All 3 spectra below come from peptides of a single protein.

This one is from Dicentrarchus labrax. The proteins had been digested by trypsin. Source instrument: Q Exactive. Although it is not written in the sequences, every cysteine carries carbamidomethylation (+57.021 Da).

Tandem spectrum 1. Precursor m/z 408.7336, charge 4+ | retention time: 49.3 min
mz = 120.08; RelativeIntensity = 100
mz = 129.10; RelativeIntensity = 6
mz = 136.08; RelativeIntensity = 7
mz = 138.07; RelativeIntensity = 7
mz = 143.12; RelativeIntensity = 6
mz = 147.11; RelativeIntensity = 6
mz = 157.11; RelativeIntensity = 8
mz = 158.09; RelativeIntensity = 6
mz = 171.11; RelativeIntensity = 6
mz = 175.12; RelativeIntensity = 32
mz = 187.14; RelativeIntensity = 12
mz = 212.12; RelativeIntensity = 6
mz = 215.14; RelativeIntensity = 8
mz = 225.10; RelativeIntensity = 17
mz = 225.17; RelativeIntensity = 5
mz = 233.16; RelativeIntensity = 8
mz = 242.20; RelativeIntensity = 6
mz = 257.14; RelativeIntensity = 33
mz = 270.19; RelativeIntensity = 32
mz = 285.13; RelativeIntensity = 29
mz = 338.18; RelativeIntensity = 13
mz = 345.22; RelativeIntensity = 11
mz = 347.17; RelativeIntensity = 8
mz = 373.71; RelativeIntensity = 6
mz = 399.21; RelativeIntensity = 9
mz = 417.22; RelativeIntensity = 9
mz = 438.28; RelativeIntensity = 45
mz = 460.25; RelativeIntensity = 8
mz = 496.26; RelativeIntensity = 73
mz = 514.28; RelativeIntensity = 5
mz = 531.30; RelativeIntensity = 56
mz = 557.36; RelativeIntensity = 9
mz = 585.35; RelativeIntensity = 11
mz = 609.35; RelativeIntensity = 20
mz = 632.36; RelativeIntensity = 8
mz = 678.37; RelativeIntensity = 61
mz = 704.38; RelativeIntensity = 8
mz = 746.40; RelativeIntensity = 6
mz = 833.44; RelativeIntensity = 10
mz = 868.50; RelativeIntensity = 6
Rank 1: RLPAFTLSHLPSHR (prob. 0.99)
Peak labels: 120.08 imm. F, 157.11 y(1)-H2O, 158.09 y(1)-NH3, 175.12 y(1), 187.14 internal TL-CO, 215.14 internal TL, 225.10 internal SH, 242.20 a(2), 270.19 b(2), 338.18 internal LSH, 373.71 y(6)++, 399.21 y(3), 417.22 y(7)++, 438.28 b(4), 496.26 y(4), 557.36 a(5), 585.35 b(5), 609.35 y(5), 746.40 y(6), 833.44 y(7), 868.50 b(8)-H2O

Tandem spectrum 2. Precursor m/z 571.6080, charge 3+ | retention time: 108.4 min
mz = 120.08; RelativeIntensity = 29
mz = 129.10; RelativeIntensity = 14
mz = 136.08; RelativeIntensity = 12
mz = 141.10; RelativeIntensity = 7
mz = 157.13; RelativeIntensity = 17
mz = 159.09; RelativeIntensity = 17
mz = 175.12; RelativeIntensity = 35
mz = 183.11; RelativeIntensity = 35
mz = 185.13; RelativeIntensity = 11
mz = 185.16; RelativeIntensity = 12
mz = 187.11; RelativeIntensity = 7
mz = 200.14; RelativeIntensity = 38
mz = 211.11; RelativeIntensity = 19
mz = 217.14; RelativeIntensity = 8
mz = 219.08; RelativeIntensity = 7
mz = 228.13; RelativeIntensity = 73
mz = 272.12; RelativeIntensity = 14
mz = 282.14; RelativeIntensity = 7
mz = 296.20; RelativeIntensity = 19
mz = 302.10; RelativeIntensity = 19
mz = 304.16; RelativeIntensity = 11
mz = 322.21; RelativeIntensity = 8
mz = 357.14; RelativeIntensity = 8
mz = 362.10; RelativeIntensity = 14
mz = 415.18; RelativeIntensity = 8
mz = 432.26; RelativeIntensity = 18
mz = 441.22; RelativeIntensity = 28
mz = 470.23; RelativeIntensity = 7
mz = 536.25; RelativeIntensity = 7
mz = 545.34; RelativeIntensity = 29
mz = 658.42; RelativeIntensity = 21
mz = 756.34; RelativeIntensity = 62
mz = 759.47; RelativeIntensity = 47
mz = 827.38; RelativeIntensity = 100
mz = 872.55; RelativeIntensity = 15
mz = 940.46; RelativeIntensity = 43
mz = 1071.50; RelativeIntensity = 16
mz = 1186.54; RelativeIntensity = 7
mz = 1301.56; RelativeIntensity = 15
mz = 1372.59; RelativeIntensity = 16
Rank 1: INLADDMLAWEHER (prob. 0.99)
Peak labels: 157.13 internal LA-CO, 159.09 imm. W, 175.12 y(1), 185.13 internal LA, 200.14 a(2), 211.11 b(2)-NH3, 228.13 b(2), 302.10 internal ADD, 304.16 y(2), 362.10 internal DDM, 415.18 internal LADD, 441.22 y(3), 536.25 y(8)++, 756.34 y(5), 827.38 y(6), 940.46 y(7), 1071.50 y(8), 1301.56 y(10), 1372.59 y(11)

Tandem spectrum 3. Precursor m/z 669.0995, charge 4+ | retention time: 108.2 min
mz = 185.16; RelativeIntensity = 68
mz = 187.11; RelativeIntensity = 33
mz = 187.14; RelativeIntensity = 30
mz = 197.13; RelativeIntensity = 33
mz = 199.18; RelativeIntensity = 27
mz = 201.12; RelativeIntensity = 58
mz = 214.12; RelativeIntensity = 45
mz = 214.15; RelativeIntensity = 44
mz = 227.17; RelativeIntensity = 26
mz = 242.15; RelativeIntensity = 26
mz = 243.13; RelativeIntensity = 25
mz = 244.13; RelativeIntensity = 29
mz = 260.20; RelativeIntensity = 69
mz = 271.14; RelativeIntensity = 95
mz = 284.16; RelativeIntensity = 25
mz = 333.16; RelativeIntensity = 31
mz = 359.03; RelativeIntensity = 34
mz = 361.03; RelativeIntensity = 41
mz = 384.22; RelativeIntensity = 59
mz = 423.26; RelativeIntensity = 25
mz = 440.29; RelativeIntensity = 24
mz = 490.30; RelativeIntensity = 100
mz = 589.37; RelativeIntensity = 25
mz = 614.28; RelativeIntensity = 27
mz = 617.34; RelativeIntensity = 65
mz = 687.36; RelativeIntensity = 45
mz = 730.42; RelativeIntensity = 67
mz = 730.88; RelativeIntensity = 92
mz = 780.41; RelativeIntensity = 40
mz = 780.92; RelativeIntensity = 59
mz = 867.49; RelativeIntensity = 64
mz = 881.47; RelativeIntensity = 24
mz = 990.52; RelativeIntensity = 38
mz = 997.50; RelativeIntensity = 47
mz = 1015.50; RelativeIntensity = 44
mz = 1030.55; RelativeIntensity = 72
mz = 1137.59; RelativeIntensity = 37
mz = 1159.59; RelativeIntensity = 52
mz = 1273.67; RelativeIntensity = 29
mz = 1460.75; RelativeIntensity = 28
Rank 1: AAQLVDKDSSVVSTLEYHLGHYLK (prob. 0.99)
Peak labels: 187.11 internal SV, 214.15 internal QL-CO, 242.15 internal QL, 243.13 internal LE, 244.13 internal DK, 260.20 y(2), 271.14 b(3), 384.22 b(4), 423.26 y(3), 617.34 y(5), 687.36 y(11)++, 730.42 y(6), 730.88 y(12)++, 780.41 y(13)++, 780.92 y(13)++ iso1, 867.49 y(7), 997.50 b(10)-H2O, 1015.50 b(10), 1030.55 y(8), 1159.59 y(9), 1460.75 y(12)

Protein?
BOS complex subunit NCLN (ncln, A0A8P4GIH9).

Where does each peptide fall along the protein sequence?
INLADDMLAWEHER (358-371), RLPAFTLSHLPSHR (376-389), AAQLVDKDSSVVSTLEYHLGHYLK (477-500).

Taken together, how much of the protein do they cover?
Covered residues: 52/576 (9%).